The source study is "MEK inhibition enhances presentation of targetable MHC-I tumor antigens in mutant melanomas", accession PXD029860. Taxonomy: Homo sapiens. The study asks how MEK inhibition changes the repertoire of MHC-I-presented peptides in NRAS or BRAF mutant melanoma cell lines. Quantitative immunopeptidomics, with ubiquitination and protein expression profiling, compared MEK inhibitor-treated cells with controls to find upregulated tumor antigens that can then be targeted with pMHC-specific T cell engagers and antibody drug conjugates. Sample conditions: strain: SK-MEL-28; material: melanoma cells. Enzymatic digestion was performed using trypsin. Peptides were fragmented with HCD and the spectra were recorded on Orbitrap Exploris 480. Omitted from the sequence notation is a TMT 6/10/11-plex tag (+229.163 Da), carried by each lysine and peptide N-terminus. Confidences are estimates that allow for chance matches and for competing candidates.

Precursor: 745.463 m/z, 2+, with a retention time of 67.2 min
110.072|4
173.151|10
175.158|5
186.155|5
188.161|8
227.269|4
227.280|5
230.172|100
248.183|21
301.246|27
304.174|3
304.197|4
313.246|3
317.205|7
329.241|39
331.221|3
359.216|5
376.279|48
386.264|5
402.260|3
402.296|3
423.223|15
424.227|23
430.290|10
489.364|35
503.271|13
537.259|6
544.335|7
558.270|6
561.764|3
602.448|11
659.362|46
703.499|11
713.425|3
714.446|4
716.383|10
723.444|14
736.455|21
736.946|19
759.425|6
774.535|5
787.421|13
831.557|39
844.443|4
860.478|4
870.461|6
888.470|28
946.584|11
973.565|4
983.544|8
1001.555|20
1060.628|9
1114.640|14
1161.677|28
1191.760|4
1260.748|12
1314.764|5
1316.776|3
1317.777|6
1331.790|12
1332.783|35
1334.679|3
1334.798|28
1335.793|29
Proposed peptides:
#1 ISNDGATILK, highly likely, 95%
Modifications: only the fixed ones; Calculated monoisotopic mass: 1488.8917 Da; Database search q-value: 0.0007; From protein: T-complex protein 1 subunit eta (CCT7, Q99832); Observed mass: 1488.911 Da; Residues whose order the peaks leave open: I1-S2
Peak labels: 376.279 [y_1 +K], 489.364 [y_2 +L], 602.448 [y_3 +I], 703.499 [y_4 +T], 774.535 [y_5 +A], 831.557 [y_6 +G], 946.584 [y_7 +D], 1060.628 [y_8 +N], 430.290 [b_2 +IS], 544.335 [b_3 +N], 659.362 [b_4 +D], 716.383 [b_5 +G], 787.421 [b_6 +A], 888.470 [b_7 +T], 1001.555 [b_8 +I], 1114.640 [b_9 +L], 870.461 [b_7-H2O], 983.544 [b_8-H2O], 402.296 [a_2], 759.425 [a_6], 860.478 [a_7], 973.565 [a_8], 736.455 [precursor-H2O++], 736.946 [precursor-NH3++], 230.172 [whole tag]